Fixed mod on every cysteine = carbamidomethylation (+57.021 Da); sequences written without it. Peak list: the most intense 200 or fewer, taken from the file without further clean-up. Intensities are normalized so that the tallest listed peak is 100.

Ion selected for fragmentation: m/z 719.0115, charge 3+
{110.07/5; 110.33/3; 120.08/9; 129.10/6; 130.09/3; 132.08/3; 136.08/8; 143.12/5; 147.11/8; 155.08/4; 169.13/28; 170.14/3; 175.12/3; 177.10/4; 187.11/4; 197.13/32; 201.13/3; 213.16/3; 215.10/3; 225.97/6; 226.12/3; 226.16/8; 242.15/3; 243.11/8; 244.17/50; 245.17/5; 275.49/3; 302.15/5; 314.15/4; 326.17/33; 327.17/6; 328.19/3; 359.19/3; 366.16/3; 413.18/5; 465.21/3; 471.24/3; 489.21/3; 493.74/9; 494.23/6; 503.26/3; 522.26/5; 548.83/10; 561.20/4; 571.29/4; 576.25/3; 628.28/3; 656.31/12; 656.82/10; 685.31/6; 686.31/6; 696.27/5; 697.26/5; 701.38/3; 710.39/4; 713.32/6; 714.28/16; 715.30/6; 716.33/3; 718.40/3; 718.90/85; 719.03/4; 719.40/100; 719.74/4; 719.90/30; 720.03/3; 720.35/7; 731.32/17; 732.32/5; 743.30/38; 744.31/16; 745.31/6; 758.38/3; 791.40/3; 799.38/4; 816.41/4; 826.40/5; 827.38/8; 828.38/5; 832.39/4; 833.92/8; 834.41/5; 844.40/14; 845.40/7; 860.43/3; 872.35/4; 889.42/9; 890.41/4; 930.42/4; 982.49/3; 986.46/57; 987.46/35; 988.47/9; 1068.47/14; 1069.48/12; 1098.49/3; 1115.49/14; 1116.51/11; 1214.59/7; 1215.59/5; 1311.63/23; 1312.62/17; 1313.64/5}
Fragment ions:
147.11 → y1 +K
244.17 → y2 +P
359.19 → y3 +D
522.26 → y4 +Y
685.31 → y5 +Y
832.39 → y6 +F
889.42 → y7 +G
986.46 → y8 +P
493.74 → y8^2+
1115.49 → y9 +E
1214.59 → y10 +V
1311.63 → y11 +P
656.31 → y11^2+
243.11 → b2 +NQ
314.15 → b3 +A
561.20 → b5 +SC
731.32 → b7 +LG
844.40 → b8 +I
129.10 → y1-18
130.09 → y1-17
226.16 → y2-18
1098.49 → y9-17
713.32 → b7-18
714.28 → b7-17
826.40 → b8-18
827.38 → b8-17
816.41 → a8
155.08 → int PG
169.13 → int PV-28
197.13 → int PV
302.15 → int PGF
326.17 → int PVE
628.28 → int PGFYY
743.30 → int PGFYYD
120.08 → imm(F)
136.08 → imm(Y)
170.14 → int PV-28 M+1
245.17 → y2 M+1
327.17 → int PVE M+1
494.23 → y8^2+ M+1
732.32 → b7 M+1
744.31 → int PGFYYD M+1
745.31 → int PGFYYD M+2
828.38 → b8-17 M+1
845.40 → b8 M+1
987.46 → y8 M+1
988.47 → y8 M+2
1215.59 → y10 M+1
Possible identities:
1. NQASCLGIPVEPGFYYDPK - 0.99
Calculated mass: 2154.0092 Da; Precursor error: +1.6 ppm; Backbone bonds with an ion: 15 of 18; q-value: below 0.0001; Order not shown by the fragments: N1-Q2, S4-C5, L6-G7

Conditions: The sample material stems from Scophthalmus maximus. Conditions of this sample: material: liver lipid droplets; time: 48 hours post-injection; treatment: PBS injection (control). Protein digestion was performed with trypsin. Instrument: Q Exactive HF, HCD.